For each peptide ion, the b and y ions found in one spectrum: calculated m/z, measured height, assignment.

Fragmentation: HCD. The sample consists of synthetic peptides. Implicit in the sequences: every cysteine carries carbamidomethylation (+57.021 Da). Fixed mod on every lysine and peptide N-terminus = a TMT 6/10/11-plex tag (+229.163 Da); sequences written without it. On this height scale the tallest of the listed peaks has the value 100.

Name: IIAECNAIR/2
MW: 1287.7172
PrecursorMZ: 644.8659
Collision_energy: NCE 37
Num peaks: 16
175.119 87 y1
288.203 7 y2
343.254 68 b1
359.240 8 y3
456.338 42 b2
473.283 8 y4
527.375 33 b3
633.314 31 y5
656.418 45 b4
762.356 14 y6
816.449 28 b5
833.393 43 y7
930.492 29 b6
946.477 100 y8
1001.529 39 b7
1114.613 14 b8

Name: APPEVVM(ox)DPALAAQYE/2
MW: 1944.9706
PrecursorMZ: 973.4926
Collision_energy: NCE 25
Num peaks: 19
148.060 22 y1
301.207 65 b1
311.124 100 y2
439.182 49 y3
510.219 30 y4
581.257 27 y5
624.355 22 b4
694.341 19 y6
723.424 51 b5
822.492 54 b6
862.430 16 y8
969.528 46 b7
977.457 5 y9
1084.555 89 b8
1252.645 32 b10
1365.729 35 b11
1436.766 30 b12
1507.803 22 b13
1635.861 3 b14

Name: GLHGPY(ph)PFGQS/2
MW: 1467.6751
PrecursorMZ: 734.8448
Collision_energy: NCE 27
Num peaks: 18
234.108 3 y2
291.130 3 y3
400.276 7 b2
438.198 1 y4
467.723 16 b6++
516.249 6 b7++
535.251 30 y5
537.335 32 b3
589.784 45 b8++
594.356 8 b4
618.294 17 b9++
682.323 100 b10++
875.333 5 y7
932.355 17 y8
934.439 30 b6
1069.414 3 y9
1178.560 3 b8
1235.581 5 b9

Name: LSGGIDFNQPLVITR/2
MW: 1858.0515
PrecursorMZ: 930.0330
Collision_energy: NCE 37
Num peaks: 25
175.119 44 y1
276.167 12 y2
343.254 72 b1
389.251 20 y3
430.286 32 b2
487.308 16 b3
488.319 12 y4
544.329 32 b4
657.413 32 b5
698.456 40 y6
772.440 100 b6
826.515 12 y7
919.509 24 b7
940.557 12 y8
1033.552 32 b8
1087.626 84 y9
1161.610 48 b9
1202.653 20 y10
1315.737 4 y11
1371.747 8 b11
1372.758 12 y12
1429.780 16 y13
1470.815 4 b12
1516.812 48 y14
1684.947 8 b14

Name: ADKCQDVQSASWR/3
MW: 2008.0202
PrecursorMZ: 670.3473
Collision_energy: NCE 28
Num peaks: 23
175.119 18 y1
301.207 4 b1
361.198 3 y2
387.250 6 b3++
416.234 24 b2
448.230 3 y3
467.265 5 b4++
519.267 2 y4
531.294 8 b5++
588.808 100 b6++
606.299 8 y5
638.342 21 b7++
702.371 14 b8++
734.358 6 y6
745.887 6 b9++
781.406 8 b10++
797.404 22 y11++
824.922 14 b11++
833.426 26 y7
854.917 5 y12++
917.962 8 b12++
948.453 3 y8
1236.543 1 y10

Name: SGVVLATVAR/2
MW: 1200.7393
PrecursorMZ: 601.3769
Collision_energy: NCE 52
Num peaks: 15
175.119 63 y1
246.156 10 y2
317.202 14 b1
345.224 5 y3
365.235 2 y7++
374.224 43 b2
473.292 100 b3
517.309 4 y5
572.361 91 b4
630.393 3 y6
685.445 37 b5
729.462 2 y7
756.482 13 b6
857.529 2 b7
885.552 1 y9

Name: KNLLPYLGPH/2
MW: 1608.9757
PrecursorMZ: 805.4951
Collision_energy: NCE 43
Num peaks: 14
156.077 100 y1
253.130 38 y2
310.151 31 y3
423.235 10 y4
512.850 10 b5++
586.298 2 y5
587.428 23 b1
594.381 12 b6++
683.351 6 y6
701.471 51 b2
814.555 40 b3
927.639 30 b4
1024.692 1 b5
1187.755 4 b6

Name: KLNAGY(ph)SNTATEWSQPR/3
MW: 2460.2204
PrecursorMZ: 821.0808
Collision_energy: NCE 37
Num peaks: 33
175.119 27 y1
272.172 70 y2
294.218 34 b1++
350.760 28 b2++
400.230 11 y3
407.781 100 b3++
443.300 44 b4++
471.810 86 b5++
487.262 37 y4
587.428 24 b1
593.325 44 b6++
636.841 22 b7++
673.342 76 y5
693.863 61 b8++
700.512 9 b2
744.387 23 b9++
779.905 20 b10++
802.384 35 y6
814.555 16 b3
830.429 4 b11++
885.592 8 b4
894.950 13 b12++
903.432 59 y7
942.614 12 b5
974.469 50 y8
1031.506 5 b14++
1075.517 29 y9
1144.062 15 b16++
1189.560 18 y10
1276.592 17 y11
1386.718 6 b8
1576.643 8 y13
1647.680 6 y14

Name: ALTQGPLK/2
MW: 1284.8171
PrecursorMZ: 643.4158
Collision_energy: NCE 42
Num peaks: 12
301.207 100 b1
376.276 67 y1
414.291 54 b2
489.360 4 y2
515.339 35 b3
586.413 33 y3
700.419 20 b5
771.493 10 y5
797.472 2 b6
872.540 15 y6
910.556 5 b7
985.624 7 y7

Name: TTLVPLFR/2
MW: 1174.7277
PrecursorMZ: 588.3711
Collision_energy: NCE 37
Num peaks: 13
175.119 60 y1
322.187 4 y2
331.218 12 b1
432.266 13 b2
532.324 27 y4
545.350 57 b3
631.393 6 y5
644.418 100 b4
741.471 3 b5
744.477 10 y6
845.524 31 y7
854.555 29 b6
1001.623 12 b7

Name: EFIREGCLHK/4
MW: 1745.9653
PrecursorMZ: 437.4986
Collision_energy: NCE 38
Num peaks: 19
257.171 36 y2++
313.713 3 y3++
359.213 18 b1
376.276 100 y1
388.237 7 b4++
422.239 4 y5++
452.758 4 b5++
463.594 3 y9+++
481.269 18 b6++
486.760 3 y6++
506.281 19 b2
513.335 27 y2
561.284 40 b7++
617.826 9 b8++
619.365 4 b3
621.353 1 y8++
626.419 1 y3
686.356 2 b9++
694.887 4 y9++

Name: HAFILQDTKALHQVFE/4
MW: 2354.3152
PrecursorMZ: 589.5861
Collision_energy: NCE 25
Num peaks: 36
148.060 23 y1
219.637 3 b2++
293.171 48 b3++
295.129 33 y2
349.713 87 b4++
367.229 8 b1
394.197 3 y3
406.255 37 b5++
438.266 22 b2
470.284 21 b6++
504.969 4 b9+++
515.614 8 y11+++
522.256 6 y4
527.798 13 b7++
528.648 6 b10+++
553.309 25 y12+++
578.322 3 b8++
591.003 8 y13+++
600.851 3 y8++
612.029 13 b12+++
651.374 23 y9++
654.716 30 b13+++
659.315 8 y5
687.739 57 b14+++
698.419 80 b4
708.888 57 y10++
736.761 32 b15+++
756.951 6 b9++
772.399 5 y6
772.917 100 y11++
811.503 14 b5
829.459 90 y12++
843.436 5 y7
849.011 3 b11++
886.001 14 y13++
917.541 3 b12++

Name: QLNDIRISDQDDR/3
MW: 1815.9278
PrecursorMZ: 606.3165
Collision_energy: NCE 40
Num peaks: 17
175.119 76 y1
290.146 100 y2
358.229 33 b1
405.173 3 y3
471.313 13 b2
485.288 7 b6++
502.741 3 y8++
533.231 25 y4
559.283 53 y9++
585.346 43 b8++
642.859 19 b9++
648.258 4 y5
700.383 98 b4
706.888 3 b10++
735.290 19 y6
764.402 14 b11++
848.374 21 y7